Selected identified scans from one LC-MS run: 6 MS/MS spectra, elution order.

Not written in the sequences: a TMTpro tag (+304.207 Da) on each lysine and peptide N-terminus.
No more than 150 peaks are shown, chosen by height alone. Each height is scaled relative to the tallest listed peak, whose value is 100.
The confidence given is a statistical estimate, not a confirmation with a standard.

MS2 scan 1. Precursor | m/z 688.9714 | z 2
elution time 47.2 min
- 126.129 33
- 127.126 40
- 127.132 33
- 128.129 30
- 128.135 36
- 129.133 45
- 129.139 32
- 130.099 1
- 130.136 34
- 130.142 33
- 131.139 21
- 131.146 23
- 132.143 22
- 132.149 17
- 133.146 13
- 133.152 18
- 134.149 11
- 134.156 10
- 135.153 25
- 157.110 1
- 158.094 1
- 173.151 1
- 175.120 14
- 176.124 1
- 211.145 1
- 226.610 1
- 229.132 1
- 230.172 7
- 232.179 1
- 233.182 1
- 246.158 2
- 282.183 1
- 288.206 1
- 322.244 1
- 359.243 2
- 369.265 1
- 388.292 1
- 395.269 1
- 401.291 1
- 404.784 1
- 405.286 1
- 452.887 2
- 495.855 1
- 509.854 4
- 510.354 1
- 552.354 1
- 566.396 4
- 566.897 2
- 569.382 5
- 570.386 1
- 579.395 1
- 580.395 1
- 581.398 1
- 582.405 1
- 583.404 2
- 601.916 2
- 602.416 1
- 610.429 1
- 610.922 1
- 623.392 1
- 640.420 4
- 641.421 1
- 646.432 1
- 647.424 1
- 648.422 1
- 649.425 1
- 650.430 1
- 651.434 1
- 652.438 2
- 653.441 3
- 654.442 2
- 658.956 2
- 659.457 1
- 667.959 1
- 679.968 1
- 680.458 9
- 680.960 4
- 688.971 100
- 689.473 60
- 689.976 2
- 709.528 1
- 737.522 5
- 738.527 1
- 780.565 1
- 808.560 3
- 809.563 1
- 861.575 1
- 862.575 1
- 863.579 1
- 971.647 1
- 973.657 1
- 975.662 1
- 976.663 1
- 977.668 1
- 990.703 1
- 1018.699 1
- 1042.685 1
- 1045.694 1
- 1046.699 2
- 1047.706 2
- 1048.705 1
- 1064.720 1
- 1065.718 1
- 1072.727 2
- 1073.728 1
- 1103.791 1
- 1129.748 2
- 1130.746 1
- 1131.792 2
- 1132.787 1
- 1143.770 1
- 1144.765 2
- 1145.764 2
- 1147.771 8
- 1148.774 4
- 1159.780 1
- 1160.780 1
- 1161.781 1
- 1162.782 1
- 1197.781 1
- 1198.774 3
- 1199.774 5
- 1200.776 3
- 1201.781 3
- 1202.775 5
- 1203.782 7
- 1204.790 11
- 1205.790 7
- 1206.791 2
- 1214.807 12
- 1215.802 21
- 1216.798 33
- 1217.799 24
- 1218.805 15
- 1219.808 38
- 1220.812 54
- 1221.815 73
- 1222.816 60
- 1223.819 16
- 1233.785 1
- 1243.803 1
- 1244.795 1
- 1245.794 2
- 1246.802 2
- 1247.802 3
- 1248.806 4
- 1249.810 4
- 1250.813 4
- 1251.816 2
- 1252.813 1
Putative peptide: KAPLLAR 0.90
Modified residues: only the fixed ones
Molecular formula: C51[13C]14H115N13[15N]4O14
Cleavages seen: 5 of 6
From protein: Ankyrin-2 (Ank2, Q8C8R3)
Location: 322-328
Protein's organism: Mus musculus
Measured neutral mass: 1375.928 Da
Fragment matches:
126.129	reporter
127.126	reporter
127.132	reporter
128.129	reporter
128.135	reporter
129.133	reporter
129.139	reporter
130.136	reporter
130.142	reporter
131.139	reporter
131.146	reporter
132.143	reporter
132.149	reporter
133.146	reporter
133.152	reporter
134.149	reporter
134.156	reporter
135.153	reporter
157.110	y1-H2O
158.094	y1-NH3
175.120	y1
176.124	y1 iso1
229.132	y2-NH3
246.158	y2
359.243	y3
509.854	b4^2
510.354	b4^2 iso1
552.354	y5-NH3
566.396	b5^2
566.897	b5^2 iso1
569.382	y5
570.386	y5 iso1
601.916	b6^2
602.416	b6^2 iso1
623.392	y6-NH3
640.420	y6
641.421	y6 iso1
679.968	parent-H2O^2
680.458	parent-NH3^2
680.960	parent-NH3^2 iso1
688.971	parent^2
689.473	parent^2 iso1
689.976	parent^2 iso2
709.528	a1
737.522	b1
738.527	b1 iso1
780.565	a2
808.560	b2
809.563	b2 iso1
990.703	a4
1018.699	b4
1103.791	a5
1131.792	b5
1132.787	b5 iso1

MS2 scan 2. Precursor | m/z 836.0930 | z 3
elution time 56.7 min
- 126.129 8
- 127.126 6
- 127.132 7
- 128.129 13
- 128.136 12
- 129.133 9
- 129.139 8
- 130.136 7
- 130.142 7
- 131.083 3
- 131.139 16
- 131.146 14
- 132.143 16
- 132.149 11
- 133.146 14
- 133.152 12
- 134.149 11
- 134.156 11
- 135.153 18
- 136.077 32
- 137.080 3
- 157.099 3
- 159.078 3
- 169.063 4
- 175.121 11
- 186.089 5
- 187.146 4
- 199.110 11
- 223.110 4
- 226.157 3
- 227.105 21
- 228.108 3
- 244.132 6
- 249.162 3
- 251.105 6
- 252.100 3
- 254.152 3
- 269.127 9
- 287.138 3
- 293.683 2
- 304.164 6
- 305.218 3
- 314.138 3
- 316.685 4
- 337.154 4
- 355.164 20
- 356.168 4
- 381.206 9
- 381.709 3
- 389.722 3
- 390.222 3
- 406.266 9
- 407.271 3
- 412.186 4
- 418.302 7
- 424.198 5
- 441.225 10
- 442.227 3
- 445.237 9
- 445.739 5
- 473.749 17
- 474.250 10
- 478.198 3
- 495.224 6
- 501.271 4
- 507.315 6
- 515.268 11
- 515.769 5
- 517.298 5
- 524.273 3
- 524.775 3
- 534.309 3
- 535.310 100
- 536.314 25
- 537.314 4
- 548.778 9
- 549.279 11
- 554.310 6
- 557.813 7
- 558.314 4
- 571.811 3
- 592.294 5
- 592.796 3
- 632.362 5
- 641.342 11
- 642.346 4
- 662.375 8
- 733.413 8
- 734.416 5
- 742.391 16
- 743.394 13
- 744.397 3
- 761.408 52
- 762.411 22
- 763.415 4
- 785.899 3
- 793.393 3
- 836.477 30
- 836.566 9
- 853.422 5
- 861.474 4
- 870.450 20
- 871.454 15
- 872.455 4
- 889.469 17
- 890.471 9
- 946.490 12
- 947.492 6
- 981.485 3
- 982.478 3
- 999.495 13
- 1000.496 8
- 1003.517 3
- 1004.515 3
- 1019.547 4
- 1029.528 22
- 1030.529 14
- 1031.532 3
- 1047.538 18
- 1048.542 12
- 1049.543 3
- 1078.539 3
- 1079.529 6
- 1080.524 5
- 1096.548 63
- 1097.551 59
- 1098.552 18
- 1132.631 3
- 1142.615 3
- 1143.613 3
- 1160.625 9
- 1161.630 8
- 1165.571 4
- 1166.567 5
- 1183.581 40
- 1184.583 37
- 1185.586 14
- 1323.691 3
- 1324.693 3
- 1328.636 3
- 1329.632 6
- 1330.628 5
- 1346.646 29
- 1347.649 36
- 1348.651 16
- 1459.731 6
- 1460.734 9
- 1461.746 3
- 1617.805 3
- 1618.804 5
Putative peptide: TEPEQGTLYSPEQTSLHER 0.99
Modified residues: only the fixed ones
Molecular formula: C101[13C]7H169N27[15N]2O39
Cleavages seen: 18 of 18
From protein: Plakophilin-4 (Pkp4, Q3UIX3)
Location: 118-136
Protein's organism: Mus musculus
Measured neutral mass: 2505.257 Da
Fragment matches:
126.129	reporter
127.126	reporter
127.132	reporter
128.129	reporter
128.136	reporter
129.133	reporter
129.139	reporter
130.136	reporter
130.142	reporter
131.083	internal GT-CO
131.139	reporter
131.146	reporter
132.143	reporter
132.149	reporter
133.146	reporter
133.152	reporter
134.149	reporter
134.156	reporter
135.153	reporter
136.077	Y immonium
137.080	Y immonium iso1
159.078	internal GT
175.121	y1
186.089	internal QG
199.110	internal EP-CO
223.110	internal YS-CO
227.105	internal EP
228.108	internal EP iso1
251.105	internal YS
287.138	y2-NH3
304.164	y2
305.218	tag ion
314.138	internal SPE
337.154	internal PEQ-H2O
355.164	internal PEQ
356.168	internal PEQ iso1
406.266	b1
407.271	b1 iso1
412.186	internal PEQG
424.198	y3-NH3
441.225	y3
442.227	y3 iso1
507.315	a2
517.298	b2-H2O
535.310	b2
536.314	b2 iso1
537.314	b2 iso2
548.778	y9^2
549.279	y9^2 iso1
554.310	y4
592.294	y10^2
592.796	y10^2 iso1
632.362	b3
641.342	y5
642.346	y5 iso1
733.413	a4
734.416	a4 iso1
742.391	y6
743.394	y6 iso1
744.397	y6 iso2
761.408	b4
762.411	b4 iso1
763.415	b4 iso2
853.422	y7-NH3
861.474	a5
870.450	y7
871.454	y7 iso1
872.455	y7 iso2
889.469	b5
890.471	b5 iso1
946.490	b6
947.492	b6 iso1
981.485	y8-H2O
999.495	y8
1000.496	y8 iso1
1019.547	a7
1029.528	b7-H2O
1030.529	b7-H2O iso1
1031.532	b7-H2O iso2
1047.538	b7
1048.542	b7 iso1
1049.543	b7 iso2
1078.539	y9-H2O
1079.529	y9-NH3
1080.524	y9-NH3 iso1
1096.548	y9
1097.551	y9 iso1
1098.552	y9 iso2
1132.631	a8
1142.615	b8-H2O
1143.613	b8-H2O iso1
1160.625	b8
1161.630	b8 iso1
1165.571	y10-H2O
1166.567	b18^2
1183.581	y10
1184.583	y10 iso1
1185.586	y10 iso2
1323.691	b9
1324.693	b9 iso1
1328.636	y11-H2O
1346.646	y11
1347.649	y11 iso1
1348.651	y11 iso2
1459.731	y12
1460.734	y12 iso1
1461.746	y12 iso2
1617.805	y14
1618.804	b12-H2O

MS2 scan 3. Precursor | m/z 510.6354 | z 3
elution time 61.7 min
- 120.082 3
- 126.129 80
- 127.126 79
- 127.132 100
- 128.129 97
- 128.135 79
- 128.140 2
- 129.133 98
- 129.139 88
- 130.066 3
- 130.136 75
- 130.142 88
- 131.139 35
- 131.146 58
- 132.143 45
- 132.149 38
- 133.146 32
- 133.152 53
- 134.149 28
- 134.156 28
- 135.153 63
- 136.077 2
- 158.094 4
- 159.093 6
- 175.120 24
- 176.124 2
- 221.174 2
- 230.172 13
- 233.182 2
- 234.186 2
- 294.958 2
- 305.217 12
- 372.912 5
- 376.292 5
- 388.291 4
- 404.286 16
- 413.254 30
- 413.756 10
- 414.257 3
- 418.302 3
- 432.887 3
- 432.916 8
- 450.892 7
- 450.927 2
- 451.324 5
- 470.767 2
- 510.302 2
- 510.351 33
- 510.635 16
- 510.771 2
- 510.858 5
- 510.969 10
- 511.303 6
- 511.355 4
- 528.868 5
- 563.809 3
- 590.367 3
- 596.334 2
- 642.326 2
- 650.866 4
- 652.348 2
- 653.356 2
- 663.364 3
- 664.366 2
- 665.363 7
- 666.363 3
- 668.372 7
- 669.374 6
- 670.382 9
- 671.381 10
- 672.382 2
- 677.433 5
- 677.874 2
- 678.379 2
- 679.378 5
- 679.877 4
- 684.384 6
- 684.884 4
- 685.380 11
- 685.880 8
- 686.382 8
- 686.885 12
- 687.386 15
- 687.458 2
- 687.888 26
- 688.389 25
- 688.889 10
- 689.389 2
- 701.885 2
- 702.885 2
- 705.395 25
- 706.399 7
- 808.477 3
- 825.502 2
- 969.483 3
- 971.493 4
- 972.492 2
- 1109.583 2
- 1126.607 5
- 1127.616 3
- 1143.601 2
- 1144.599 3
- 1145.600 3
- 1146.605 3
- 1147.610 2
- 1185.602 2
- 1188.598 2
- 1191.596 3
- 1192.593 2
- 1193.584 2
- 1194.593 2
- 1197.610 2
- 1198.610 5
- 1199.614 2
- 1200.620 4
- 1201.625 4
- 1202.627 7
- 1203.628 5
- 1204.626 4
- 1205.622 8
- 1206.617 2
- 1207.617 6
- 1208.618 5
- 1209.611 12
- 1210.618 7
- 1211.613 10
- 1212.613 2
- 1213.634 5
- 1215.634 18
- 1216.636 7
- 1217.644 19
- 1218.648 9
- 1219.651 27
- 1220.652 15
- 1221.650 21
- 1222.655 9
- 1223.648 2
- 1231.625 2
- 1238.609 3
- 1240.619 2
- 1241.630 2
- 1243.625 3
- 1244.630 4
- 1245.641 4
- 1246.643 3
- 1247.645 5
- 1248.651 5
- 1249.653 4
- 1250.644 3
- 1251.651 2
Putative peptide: VWDMSKR 0.98
Modified residues: only the fixed ones
Molecular formula: C56[13C]14H114N14[15N]4O17S
Cleavages seen: 4 of 6
From protein: Coatomer subunit alpha (Copa, Q8CIE6)
Location: 275-281
Protein's organism: Mus musculus
Measured neutral mass: 1528.884 Da
Fragment matches:
126.129	reporter
127.126	reporter
127.132	reporter
128.129	reporter
128.135	reporter
128.140	reporter
129.133	reporter
129.139	reporter
130.136	reporter
130.142	reporter
131.139	reporter
131.146	reporter
132.143	reporter
132.149	reporter
133.146	reporter
133.152	reporter
134.149	reporter
134.156	reporter
135.153	reporter
158.094	y1-NH3
159.093	W immonium
175.120	y1
176.124	y1 iso1
305.217	tag ion
376.292	a1
404.286	b1
413.254	y4^2
413.756	y4^2 iso1
414.257	y4^2 iso2
470.767	y5^2
510.635	parent^3
510.969	parent^3 iso1
511.303	parent^3 iso2
563.809	y6^2
590.367	b2
677.433	y3-NH3
687.386	b3-H2O
705.395	b3
706.399	b3 iso1
808.477	y4-NH3
825.502	y4
1109.583	y6-NH3
1126.607	y6
1127.616	y6 iso1

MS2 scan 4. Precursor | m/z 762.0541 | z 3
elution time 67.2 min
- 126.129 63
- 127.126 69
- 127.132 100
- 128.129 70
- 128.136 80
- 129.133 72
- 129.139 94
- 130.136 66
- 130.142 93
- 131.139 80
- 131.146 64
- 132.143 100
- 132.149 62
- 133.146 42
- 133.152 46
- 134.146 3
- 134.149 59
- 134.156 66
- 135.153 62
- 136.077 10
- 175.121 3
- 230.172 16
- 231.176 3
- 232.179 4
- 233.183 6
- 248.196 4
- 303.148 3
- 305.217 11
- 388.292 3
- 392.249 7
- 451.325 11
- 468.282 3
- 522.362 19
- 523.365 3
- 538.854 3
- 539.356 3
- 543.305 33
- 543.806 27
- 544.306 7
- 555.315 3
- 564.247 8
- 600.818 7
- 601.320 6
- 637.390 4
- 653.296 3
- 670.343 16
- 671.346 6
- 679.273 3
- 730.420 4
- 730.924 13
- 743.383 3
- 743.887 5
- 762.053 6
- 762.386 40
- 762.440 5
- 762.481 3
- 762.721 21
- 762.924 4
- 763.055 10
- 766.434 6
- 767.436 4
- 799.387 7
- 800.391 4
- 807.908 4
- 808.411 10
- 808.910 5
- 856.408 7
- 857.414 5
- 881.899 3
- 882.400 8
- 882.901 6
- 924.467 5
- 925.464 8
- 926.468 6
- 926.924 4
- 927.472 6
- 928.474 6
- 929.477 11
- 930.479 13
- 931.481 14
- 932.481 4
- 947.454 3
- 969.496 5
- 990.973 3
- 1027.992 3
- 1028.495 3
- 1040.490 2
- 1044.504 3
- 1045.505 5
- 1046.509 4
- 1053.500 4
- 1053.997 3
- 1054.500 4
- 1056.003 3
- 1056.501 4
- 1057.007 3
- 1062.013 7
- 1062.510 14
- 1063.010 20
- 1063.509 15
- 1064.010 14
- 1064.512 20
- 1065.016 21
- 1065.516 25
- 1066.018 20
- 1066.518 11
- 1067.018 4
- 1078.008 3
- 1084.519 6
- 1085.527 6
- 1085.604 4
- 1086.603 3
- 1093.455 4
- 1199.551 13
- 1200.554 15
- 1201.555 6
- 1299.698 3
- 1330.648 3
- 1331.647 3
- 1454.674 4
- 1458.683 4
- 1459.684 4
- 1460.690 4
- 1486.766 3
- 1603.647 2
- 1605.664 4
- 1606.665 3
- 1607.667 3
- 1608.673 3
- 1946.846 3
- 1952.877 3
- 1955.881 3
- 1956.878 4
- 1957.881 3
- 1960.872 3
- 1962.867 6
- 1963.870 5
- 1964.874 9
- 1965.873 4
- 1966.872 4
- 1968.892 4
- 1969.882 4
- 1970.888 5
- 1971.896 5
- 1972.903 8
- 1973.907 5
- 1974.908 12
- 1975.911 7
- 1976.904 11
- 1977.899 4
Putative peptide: SYDEGLDDYREDAK 0.99
Modified residues: only the fixed ones
Molecular formula: C86[13C]14H152N20[15N]4O36
Cleavages seen: 12 of 13
From protein: Rho GTPase-activating protein 21 (Arhgap21, Q6DFV3)
Location: 875-888
Protein's organism: Mus musculus
Measured neutral mass: 2283.140 Da
Fragment matches:
126.129	reporter
127.126	reporter
127.132	reporter
128.129	reporter
128.136	reporter
129.133	reporter
129.139	reporter
130.136	reporter
130.142	reporter
131.139	reporter
131.146	reporter
132.143	reporter
132.149	reporter
133.146	reporter
133.152	reporter
134.146	reporter
134.149	reporter
134.156	reporter
135.153	reporter
136.077	Y immonium
305.217	tag ion
392.249	b1
451.325	y1
522.362	y2
523.365	y2 iso1
543.305	y6^2
543.806	y6^2 iso1
544.306	y6^2 iso2
555.315	b2
564.247	internal DYRE
600.818	y7^2
601.320	y7^2 iso1
637.390	y3
670.343	b3
671.346	b3 iso1
743.383	y10^2
743.887	y10^2 iso1
762.053	parent^3
766.434	y4
767.436	y4 iso1
799.387	b4
800.391	b4 iso1
807.908	y11^2
856.408	b5
857.414	b5 iso1
881.899	b12^2
969.496	b6
1084.519	b7
1085.527	b7 iso1
1085.604	y6
1086.603	y6 iso1
1199.551	b8
1200.554	b8 iso1
1201.555	b8 iso2

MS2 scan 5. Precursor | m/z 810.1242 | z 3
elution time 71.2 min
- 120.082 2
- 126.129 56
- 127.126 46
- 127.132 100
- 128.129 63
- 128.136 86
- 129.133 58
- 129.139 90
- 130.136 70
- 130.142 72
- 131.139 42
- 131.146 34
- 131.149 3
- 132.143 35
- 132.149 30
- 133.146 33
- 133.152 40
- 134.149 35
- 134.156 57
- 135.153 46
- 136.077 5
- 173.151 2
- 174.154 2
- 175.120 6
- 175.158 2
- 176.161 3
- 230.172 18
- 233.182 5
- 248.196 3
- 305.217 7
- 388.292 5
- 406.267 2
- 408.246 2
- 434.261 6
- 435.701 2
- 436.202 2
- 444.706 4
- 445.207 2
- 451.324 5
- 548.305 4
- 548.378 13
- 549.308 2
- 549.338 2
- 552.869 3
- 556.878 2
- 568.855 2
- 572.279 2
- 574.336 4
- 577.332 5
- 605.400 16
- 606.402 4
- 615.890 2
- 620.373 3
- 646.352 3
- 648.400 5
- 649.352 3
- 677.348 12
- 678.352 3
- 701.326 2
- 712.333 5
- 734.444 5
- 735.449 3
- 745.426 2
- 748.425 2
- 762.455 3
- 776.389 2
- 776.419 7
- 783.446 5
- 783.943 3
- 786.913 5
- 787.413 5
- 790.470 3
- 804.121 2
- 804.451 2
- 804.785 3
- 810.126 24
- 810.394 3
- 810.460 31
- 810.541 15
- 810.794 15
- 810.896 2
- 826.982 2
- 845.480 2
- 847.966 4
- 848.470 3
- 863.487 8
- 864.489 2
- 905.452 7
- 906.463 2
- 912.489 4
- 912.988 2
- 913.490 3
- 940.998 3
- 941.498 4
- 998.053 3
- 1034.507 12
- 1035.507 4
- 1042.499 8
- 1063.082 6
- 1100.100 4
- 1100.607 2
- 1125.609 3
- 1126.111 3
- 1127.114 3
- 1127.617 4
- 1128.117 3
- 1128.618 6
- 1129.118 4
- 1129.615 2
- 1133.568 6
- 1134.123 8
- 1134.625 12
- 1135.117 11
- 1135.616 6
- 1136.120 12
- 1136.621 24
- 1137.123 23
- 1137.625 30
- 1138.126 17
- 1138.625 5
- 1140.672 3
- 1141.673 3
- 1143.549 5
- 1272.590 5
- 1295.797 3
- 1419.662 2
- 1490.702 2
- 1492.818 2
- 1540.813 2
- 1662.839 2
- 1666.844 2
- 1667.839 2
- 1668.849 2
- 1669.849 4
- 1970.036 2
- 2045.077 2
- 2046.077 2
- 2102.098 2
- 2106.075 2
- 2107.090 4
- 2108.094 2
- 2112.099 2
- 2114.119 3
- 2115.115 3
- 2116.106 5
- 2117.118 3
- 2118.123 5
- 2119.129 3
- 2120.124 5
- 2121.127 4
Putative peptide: ENEVEEVKEEGPK 0.99
Modified residues: only the fixed ones
Molecular formula: C87[13C]21H177N19[15N]6O36
Cleavages seen: 12 of 12
From protein: SERPINE1 mRNA-binding protein 1 (Serbp1, Q9CY58)
Location: 273-285
Protein's organism: Mus musculus
Measured neutral mass: 2427.351 Da
Fragment matches:
126.129	reporter
127.126	reporter
127.132	reporter
128.129	reporter
128.136	reporter
129.133	reporter
129.139	reporter
130.136	reporter
130.142	reporter
131.139	reporter
131.146	reporter
131.149	reporter
132.143	reporter
132.149	reporter
133.146	reporter
133.152	reporter
134.149	reporter
134.156	reporter
135.153	reporter
305.217	tag ion
406.267	a1
434.261	b1
451.324	y1
548.305	b2
548.378	y2
549.308	b2 iso1
605.400	y3
606.402	y3 iso1
648.400	y6^2
649.352	a3
677.348	b3
678.352	b3 iso1
734.444	y4
735.449	y4 iso1
748.425	a4
762.455	y8^2
776.419	b4
783.446	b8^2
783.943	b8^2 iso1
790.470	internal EEVK
804.121	parent-H2O^3
804.451	parent-H2O^3 iso1
804.785	parent-H2O^3 iso2
810.126	parent^3
810.460	parent^3 iso1
810.794	parent^3 iso2
826.982	y9^2
845.480	y5-H2O
847.966	b9^2
848.470	b9^2 iso1
863.487	y5
864.489	y5 iso1
912.489	b10^2
912.988	b10^2 iso1
913.490	b10^2 iso2
940.998	b11^2
941.498	b11^2 iso1
998.053	y12^2
1034.507	b6
1035.507	b6 iso1
1133.568	b7
1295.797	y6

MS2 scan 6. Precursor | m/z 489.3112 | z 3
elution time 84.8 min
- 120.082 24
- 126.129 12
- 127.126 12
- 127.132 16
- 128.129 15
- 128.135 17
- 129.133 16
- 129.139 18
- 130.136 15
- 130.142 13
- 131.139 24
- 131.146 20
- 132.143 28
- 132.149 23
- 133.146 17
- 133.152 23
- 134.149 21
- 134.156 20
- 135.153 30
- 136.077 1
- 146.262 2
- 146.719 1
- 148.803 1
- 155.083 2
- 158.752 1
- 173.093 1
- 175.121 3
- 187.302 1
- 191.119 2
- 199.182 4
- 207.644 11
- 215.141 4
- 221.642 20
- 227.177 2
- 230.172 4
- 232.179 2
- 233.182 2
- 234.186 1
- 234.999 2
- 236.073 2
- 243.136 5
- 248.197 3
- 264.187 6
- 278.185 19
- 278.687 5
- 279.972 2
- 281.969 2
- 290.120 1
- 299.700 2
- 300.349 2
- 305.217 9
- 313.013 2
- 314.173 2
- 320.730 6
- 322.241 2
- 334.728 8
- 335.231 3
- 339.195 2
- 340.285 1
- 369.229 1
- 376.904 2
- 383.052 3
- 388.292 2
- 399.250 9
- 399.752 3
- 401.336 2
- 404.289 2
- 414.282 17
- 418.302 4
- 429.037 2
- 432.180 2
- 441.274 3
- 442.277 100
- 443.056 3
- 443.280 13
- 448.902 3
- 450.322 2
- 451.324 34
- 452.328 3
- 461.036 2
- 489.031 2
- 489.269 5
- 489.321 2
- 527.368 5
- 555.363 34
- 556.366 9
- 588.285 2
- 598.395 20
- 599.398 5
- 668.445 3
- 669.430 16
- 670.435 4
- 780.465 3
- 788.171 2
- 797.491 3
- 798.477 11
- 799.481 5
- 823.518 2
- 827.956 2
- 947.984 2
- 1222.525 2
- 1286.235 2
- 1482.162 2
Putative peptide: HLLEAFK 0.99
Modified residues: only the fixed ones
Molecular formula: C57[13C]14H114N12[15N]4O16
Cleavages seen: 6 of 6
From protein: Lysine-specific demethylase PHF2 (Phf2, Q9WTU0)
Location: 376-382
Protein's organism: Mus musculus
Measured neutral mass: 1464.912 Da
Fragment matches:
120.082	F immonium
126.129	reporter
127.126	reporter
127.132	reporter
128.129	reporter
128.135	reporter
129.133	reporter
129.139	reporter
130.136	reporter
130.142	reporter
131.139	reporter
131.146	reporter
132.143	reporter
132.149	reporter
133.146	reporter
133.152	reporter
134.149	reporter
134.156	reporter
135.153	reporter
199.182	internal LL-CO
215.141	internal LE-CO
221.642	b1^2
227.177	internal LL
243.136	internal LE
278.185	b2^2
278.687	b2^2 iso1
299.700	y2^2
305.217	tag ion
314.173	internal LEA
334.728	b3^2
335.231	b3^2 iso1
399.250	b4^2
399.752	b4^2 iso1
414.282	a1
442.277	b1
443.280	b1 iso1
451.324	y1
452.328	y1 iso1
527.368	a2
555.363	b2
556.366	b2 iso1
598.395	y2
599.398	y2 iso1
668.445	b3
669.430	y3
670.435	y3 iso1
780.465	y4-H2O
797.491	b4
798.477	y4
799.481	y4 iso1

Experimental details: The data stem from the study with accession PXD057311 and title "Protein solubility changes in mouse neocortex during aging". Species sampled: Mus musculus. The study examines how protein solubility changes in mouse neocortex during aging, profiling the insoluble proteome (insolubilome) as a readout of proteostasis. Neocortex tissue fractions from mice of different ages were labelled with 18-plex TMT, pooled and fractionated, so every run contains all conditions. Sample details: run type: fraction series; material: neocortex; fraction: basic pH fraction 30. The protease used was trypsin. The instrument in this experiment was Orbitrap Exploris 480; ions were fragmented by HCD.